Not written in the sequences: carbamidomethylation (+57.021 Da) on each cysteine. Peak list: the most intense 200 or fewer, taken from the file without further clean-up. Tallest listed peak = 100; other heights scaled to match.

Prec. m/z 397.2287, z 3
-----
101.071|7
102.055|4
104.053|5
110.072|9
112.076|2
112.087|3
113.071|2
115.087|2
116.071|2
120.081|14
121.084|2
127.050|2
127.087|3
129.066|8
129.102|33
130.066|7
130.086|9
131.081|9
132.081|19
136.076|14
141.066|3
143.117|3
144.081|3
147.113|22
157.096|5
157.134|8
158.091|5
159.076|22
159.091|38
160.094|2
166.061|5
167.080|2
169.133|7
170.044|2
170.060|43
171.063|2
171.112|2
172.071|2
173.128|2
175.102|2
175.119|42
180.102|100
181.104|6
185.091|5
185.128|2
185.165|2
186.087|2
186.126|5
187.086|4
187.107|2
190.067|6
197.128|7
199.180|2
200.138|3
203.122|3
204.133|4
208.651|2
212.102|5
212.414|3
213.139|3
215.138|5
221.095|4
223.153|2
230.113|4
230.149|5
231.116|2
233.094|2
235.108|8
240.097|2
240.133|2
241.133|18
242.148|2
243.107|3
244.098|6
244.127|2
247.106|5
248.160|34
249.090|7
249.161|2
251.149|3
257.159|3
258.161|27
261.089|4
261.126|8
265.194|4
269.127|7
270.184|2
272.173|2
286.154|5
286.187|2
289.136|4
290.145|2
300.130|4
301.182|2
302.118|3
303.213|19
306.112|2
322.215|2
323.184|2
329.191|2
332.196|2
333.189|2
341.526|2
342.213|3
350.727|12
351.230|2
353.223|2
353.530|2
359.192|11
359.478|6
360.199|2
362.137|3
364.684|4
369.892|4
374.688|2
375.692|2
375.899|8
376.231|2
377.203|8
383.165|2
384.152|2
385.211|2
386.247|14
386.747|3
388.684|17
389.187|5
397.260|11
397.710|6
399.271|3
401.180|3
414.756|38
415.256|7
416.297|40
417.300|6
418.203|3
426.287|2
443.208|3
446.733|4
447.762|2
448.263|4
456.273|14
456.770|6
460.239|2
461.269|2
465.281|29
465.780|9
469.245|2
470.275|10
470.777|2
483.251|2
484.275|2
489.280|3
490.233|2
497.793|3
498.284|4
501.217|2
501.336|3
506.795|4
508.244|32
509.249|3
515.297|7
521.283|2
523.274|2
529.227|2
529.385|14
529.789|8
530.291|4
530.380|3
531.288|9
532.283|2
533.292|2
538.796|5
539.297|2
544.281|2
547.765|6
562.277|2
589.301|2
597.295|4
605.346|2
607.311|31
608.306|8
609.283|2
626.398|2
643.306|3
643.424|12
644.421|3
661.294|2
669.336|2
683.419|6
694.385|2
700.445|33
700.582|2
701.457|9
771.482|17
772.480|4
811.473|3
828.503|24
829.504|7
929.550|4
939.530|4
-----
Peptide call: LM[+15.9949]TGAGNILKR
Match confidence: 99%
Mods: oxidation on M2
Theoretical neutral mass: 1188.6649 Da
Matched intensity: 33%
Backbone bonds with an ion: 10 of 10
Neutral mass: 1188.664 Da
Assignments: 104.053 is immonium M; 112.087 is immonium R-NH3; 158.091 is y1-NH3; 175.119 is y1; 186.087 is int. GAG; 197.128 is b2-CH4SO; 200.138 is y3-NH3++; 208.651 is y3++; 212.102 is int. TGA-H2O; 230.113 is int. TGA; 243.107 is int. AGN; 261.126 is b2; 265.194 is y4++; 286.187 is y2-NH3; 300.130 is int. GAGN; 303.213 is y2; 306.112 is int. M[+15.9949]TG; 322.215 is y5++; 342.213 is y6-NH3++; 350.727 is y6++; 351.230 is y6++ M+1; 375.899 is prec-CH4SO+++; 376.231 is prec-CH4SO+++ M+1; 386.247 is y7++; 386.747 is y7++ M+1; 399.271 is y3-NH3; 414.756 is y8++; 415.256 is y8++ M+1; 416.297 is y3; 417.300 is y3 M+1; 456.273 is y9-H2O++; 465.281 is y9++; 465.780 is y9++ M+1; 490.233 is b5; 506.795 is y10-CH4SO++; 529.385 is y4; 529.789 is y10-H2O++; 530.291 is y10-H2O++ M+1; 538.796 is y10++; 539.297 is y10++ M+1; 597.295 is b7-CH4SO; 626.398 is y5-NH3; 643.424 is y5; 644.421 is y5 M+1; 661.294 is b7; 683.419 is y6-NH3; 700.445 is y6; 771.482 is y7; 772.480 is y7 M+1; 811.473 is y8-NH3; 828.503 is y8; 829.504 is y8 M+1; 929.550 is y9

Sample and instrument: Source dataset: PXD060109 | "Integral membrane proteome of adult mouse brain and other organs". The sample was sourced from Mus musculus. The sample: genotype: wild type; material: forebrain; extract: integral membrane fraction (carbonate-extracted); time: adult. The peptides come from proteins digested with trypsin.